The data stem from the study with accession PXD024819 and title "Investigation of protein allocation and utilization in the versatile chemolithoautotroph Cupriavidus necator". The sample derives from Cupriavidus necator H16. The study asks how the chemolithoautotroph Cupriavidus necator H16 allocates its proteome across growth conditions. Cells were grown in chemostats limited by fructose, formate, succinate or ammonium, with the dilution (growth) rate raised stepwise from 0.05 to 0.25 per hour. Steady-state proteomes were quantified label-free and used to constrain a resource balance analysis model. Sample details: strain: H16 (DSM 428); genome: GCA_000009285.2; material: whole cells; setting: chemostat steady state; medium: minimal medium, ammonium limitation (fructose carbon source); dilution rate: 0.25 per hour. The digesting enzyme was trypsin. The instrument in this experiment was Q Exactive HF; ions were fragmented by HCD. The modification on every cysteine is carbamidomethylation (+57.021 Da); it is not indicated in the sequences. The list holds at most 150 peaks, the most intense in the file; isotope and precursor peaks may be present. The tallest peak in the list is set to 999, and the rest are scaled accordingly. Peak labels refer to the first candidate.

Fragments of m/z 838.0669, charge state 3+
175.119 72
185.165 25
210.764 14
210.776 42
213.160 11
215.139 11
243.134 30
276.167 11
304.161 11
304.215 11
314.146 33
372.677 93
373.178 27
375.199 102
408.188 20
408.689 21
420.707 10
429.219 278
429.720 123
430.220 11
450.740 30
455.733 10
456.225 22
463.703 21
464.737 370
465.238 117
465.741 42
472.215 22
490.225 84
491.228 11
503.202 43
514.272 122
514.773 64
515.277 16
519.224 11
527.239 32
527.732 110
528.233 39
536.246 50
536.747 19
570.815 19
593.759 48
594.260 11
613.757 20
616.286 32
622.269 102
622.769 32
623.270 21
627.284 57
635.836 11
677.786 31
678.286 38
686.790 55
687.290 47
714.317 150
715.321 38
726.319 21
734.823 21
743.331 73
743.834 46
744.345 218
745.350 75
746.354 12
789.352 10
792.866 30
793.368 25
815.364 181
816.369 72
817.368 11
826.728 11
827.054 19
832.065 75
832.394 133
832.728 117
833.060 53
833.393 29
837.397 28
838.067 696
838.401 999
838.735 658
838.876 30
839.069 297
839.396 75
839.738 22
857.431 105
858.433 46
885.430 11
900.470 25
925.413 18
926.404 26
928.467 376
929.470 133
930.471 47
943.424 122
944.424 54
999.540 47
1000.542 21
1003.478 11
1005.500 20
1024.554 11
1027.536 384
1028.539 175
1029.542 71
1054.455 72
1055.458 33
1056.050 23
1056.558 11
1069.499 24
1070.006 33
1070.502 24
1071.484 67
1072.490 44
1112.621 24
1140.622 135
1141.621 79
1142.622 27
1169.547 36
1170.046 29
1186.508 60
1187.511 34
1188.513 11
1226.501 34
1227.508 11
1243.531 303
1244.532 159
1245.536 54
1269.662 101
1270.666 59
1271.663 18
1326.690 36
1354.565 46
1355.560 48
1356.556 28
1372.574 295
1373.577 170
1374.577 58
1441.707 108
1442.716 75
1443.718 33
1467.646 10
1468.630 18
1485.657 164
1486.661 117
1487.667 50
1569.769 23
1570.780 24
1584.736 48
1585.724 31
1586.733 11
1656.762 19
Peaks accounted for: 175.119 (y1), 304.161 (y2), 375.199 (y3), 490.225 (y4), 627.284 (y5), 314.146 (y5^2), 714.317 (y6), 815.364 (y7), 408.188 (y7^2), 943.424 (y8), 472.215 (y8^2), 1071.484 (y9), 536.246 (y9^2), 1186.508 (y10), 593.759 (y10^2), 1243.531 (y11), 622.269 (y11^2), 1372.574 (y12), 686.790 (y12^2), 1485.657 (y13), 743.331 (y13^2), 1584.736 (y14), 792.866 (y14^2), 1005.500 (y18^2), 503.202 (b4), 616.286 (b5), 744.345 (b6), 372.677 (b6^2), 857.431 (b7), 429.219 (b7^2), 928.467 (b8), 464.737 (b8^2), 1027.536 (b9), 514.272 (b9^2), 1140.622 (b10), 570.815 (b10^2), 1269.662 (b11), 1326.690 (b12), 1441.707 (b13), 1569.769 (b14), 1069.499 (b19^2), 1169.547 (b21^2), 925.413 (y8-H2O), 926.404 (y8-NH3), 463.703 (y8-NH3^2), 1054.455 (y9-NH3), 527.239 (y9-H2O^2), 527.732 (y9-NH3^2), 1226.501 (y11-NH3), 613.757 (y11-NH3^2), 1354.565 (y12-H2O), 677.786 (y12-H2O^2), 1467.646 (y13-H2O), 1468.630 (y13-NH3), 734.823 (y13-NH3^2), 420.707 (b7-NH3^2), 455.733 (b8-H2O^2), 456.225 (b8-NH3^2), 1003.478 (b18-NH3^2), 900.470 (a8), 999.540 (a9), 1112.621 (a10), 832.065 (parent-H2O^3), 832.394 (parent-NH3^3), 838.067 (parent^3), 185.165 (internal-VI-CO), 213.160 (internal-VI), 215.139 (internal-IE-CO), 243.134 (internal-IE), 373.178 (b6^2 13C), 429.720 (b7^2 13C), 430.220 (b7^2 13C2), 465.238 (b8^2 13C), 465.741 (b8^2 13C2), 491.228 (y4 13C), 514.773 (b9^2 13C), 515.277 (b9^2 13C2), 528.233 (y9-NH3^2 13C), 536.747 (y9^2 13C), 594.260 (y10^2 13C), 622.769 (y11^2 13C), 623.270 (y11^2 13C2), 678.286 (y12-H2O^2 13C), 687.290 (y12^2 13C), 715.321 (y6 13C), 743.834 (y13^2 13C), 745.350 (b6 13C), 746.354 (b6 13C2), 793.368 (y14^2 13C), 816.369 (y7 13C), 817.368 (y7 13C2), 832.728 (parent-NH3^3 13C), 833.060 (parent-NH3^3 13C2), 833.393 (parent-NH3^3 13C3), 838.401 (parent^3 13C), 838.735 (parent^3 13C2), 839.069 (parent^3 13C3), 858.433 (b7 13C), 929.470 (b8 13C), 930.471 (b8 13C2), 944.424 (y8 13C), 1000.542 (a9 13C), 1028.539 (b9 13C), 1029.542 (b9 13C2), 1055.458 (y9-NH3 13C), 1070.006 (b19^2 13C), 1070.502 (b19^2 13C2), 1072.490 (y9 13C), 1141.621 (b10 13C), 1142.622 (b10 13C2), 1170.046 (b21^2 13C), 1187.511 (y10 13C), 1188.513 (y10 13C2), 1227.508 (y11-NH3 13C), 1244.532 (y11 13C), 1245.536 (y11 13C2), 1270.666 (b11 13C), 1271.663 (b11 13C2), 1355.560 (y12-H2O 13C), 1356.556 (y12-H2O 13C2), 1373.577 (y12 13C), 1374.577 (y12 13C2), 1442.716 (b13 13C), 1443.718 (b13 13C2), 1486.661 (y13 13C), 1487.667 (y13 13C2), 1570.780 (b14 13C)
Top candidate: CRADLQLAVIEGDQQTSHDAER
Confidence: 99%
Theoretical neutral mass: 2511.1772 Da | Mass error: +0.7 ppm | Explained intensity: 96% | Backbone bonds with an ion: 18 of 21 | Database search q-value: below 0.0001 | Observed mass: 2511.179 Da